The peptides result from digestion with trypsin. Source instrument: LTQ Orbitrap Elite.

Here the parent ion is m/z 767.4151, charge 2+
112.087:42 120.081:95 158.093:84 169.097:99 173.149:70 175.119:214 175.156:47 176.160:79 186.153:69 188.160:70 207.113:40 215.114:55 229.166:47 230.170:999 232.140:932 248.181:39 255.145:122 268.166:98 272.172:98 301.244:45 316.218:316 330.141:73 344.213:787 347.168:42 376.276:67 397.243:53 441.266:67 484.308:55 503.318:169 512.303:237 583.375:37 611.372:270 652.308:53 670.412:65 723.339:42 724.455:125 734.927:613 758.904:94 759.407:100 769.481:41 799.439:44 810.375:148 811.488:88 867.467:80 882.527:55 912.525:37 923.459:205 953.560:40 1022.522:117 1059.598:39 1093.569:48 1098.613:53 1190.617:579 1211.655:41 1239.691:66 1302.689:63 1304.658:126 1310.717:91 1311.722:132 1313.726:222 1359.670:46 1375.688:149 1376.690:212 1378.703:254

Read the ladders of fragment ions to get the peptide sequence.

Precursor neutral mass is 1532.816 Da (m/z 767.4151, charge state 2+).

y series | from C-terminus | start H2O + H+ (19.018):
y1 175.119: +156.101 = R
y2 232.140: +57.021 = G
y3 347.168: +115.028 = D
y(n) 652.308: +305.140 = residues left unassigned
y(n) 723.339: +71.031 = A
y(n) 810.375: +87.036 = S
y(n) 923.459: +113.084 = L/I
y(n) 1022.522: +99.063 = V
y(n) 1093.569: +71.047 = A
y(n) 1190.617: +97.048 = P
What is left from the last y ion to MH+: 343.21 = N with the terminal +229.16

Starting from a proton (1.007), the b series reads from the N-terminus:
b1 344.213: +343.206 = N with the terminal +229.16
b2 441.266: +97.053 = P
b3 512.303: +71.037 = A
b4 611.372: +99.069 = V
b5 724.455: +113.083 = L/I
b6 811.488: +87.033 = S
b7 882.527: +71.039 = A
b8 953.560: +71.033 = A
b(n) 1302.689: +349.129 = maybe W + Y; order not shown
From the last b ion up to MH+ less water: 213.12 = maybe G + R, or N + V; order not shown

Across the two ladders, b 953.560 to the complement of y 347.168: 234.10 = maybe A + Y, or F + S, or H + P; order not shown

Reading, N- to C-terminus: (+229.16)-NPAVLSAA[234.10]DGR (unresolved stretches are given as masses). Any L could be I.

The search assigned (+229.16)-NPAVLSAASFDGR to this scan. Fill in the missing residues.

234.10: SF, 234.100 by calculation
Peptide mass: 1532.815 Da (calculated).

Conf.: very strong
Annotation:
imm(R-NH3)	112.087
imm(F)	120.081
y(1)-NH3	158.093
int PA	169.097
y(1)	175.119
y(2)-NH3	215.114
whole tag	230.170
y(2)	232.140
int PAV	268.166
a(1)	316.218
y(3)-NH3	330.141
b(1)	344.213
y(3)	347.168
b(2)	441.266
a(3)	484.308
b(3)	512.303
a(4)	583.375
b(4)	611.372
y(6)	652.308
y(7)	723.339
b(5)	724.455
precursor-NH3++	758.904
precursor-NH3++ M+1	759.407
y(8)	810.375
b(6)	811.488
b(7)	882.527
y(9)	923.459
b(8)	953.560
y(10)	1022.522
y(11)	1093.569
y(12)	1190.617
b(11)	1302.689